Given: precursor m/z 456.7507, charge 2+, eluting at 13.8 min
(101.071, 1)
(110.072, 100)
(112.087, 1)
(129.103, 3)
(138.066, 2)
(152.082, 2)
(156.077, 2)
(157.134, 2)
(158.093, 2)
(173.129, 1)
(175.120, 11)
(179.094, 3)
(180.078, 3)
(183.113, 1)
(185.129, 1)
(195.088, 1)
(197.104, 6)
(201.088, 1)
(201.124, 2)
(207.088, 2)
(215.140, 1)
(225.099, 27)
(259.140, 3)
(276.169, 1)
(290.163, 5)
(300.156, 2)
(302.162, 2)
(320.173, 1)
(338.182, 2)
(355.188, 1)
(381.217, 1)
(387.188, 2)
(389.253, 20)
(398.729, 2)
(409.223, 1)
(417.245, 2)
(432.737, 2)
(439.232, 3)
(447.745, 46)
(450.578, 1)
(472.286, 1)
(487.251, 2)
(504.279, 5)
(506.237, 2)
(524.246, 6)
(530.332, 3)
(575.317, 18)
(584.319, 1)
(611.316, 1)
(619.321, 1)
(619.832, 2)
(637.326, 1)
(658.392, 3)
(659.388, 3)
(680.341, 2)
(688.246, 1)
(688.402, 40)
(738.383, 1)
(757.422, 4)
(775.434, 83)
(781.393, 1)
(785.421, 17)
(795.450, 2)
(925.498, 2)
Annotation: 175.120 (y1+), 276.169 (y2+), 389.253 (y3+), 504.279 (y4+), 575.317 (y5+), 688.402 (y6+), 775.434 (y7+), 225.099 (b2+), 338.182 (b3+), 409.223 (b4+), 524.246 (b5+), 637.326 (b6+), 738.383 (b7+), 158.093 (y1-NH3+), 259.140 (y2-NH3+), 487.251 (y4-NH3+), 757.422 (y7-H2O+), 207.088 (b2-H2O+), 320.173 (b3-H2O+), 506.237 (b5-H2O+), 619.321 (b6-H2O+), 197.104 (a2+), 447.745 (prec-H2O++), 157.134 (internal LA-CO), 173.129 (internal SL-CO), 183.113 (internal SL-H2O), 185.129 (internal LA), 201.124 (internal SL), 215.140 (internal IT), 300.156 (internal LAD), 387.188 (internal SLAD), 110.072 (immonium H), 112.087 (immonium R-NH3)
Peptide candidates:
* HSLADITR, 99%
PTMs: none | Mass error: +4.8 ppm | Matched intensity: 84% | Cleavages seen: 7 of 7 | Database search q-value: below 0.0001 | Source protein: NAD-dependent epimerase/dehydratase family protein (DVU_0319, Q72F95) | Protein's organism: Nitratidesulfovibrio vulgaris | Neutral mass: 911.487 Da | Stretches of unproven order: none
Probably co-isolated: KAEIEHQLLER, 3+, precursor 455.92. Ions: 417.245 (y3+), 530.332 (y4+), 658.392 (y5+), 795.450 (y6+)

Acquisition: Species listed for the study: Nitratidesulfovibrio vulgaris str. Hildenborough and Methanococcus maripaludis S2. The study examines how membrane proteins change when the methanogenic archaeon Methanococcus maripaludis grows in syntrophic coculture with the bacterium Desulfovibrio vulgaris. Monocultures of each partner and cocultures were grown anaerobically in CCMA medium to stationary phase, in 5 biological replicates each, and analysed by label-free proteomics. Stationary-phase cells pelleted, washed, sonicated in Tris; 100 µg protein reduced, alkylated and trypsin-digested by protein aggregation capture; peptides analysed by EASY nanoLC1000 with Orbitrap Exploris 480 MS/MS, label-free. Recorded for this sample: material: whole cells; medium: CCMA medium, anaerobic, 37 °C; time: stationary phase. The peptides come from proteins digested with trypsin. Instrument: Orbitrap Exploris 480, HCD.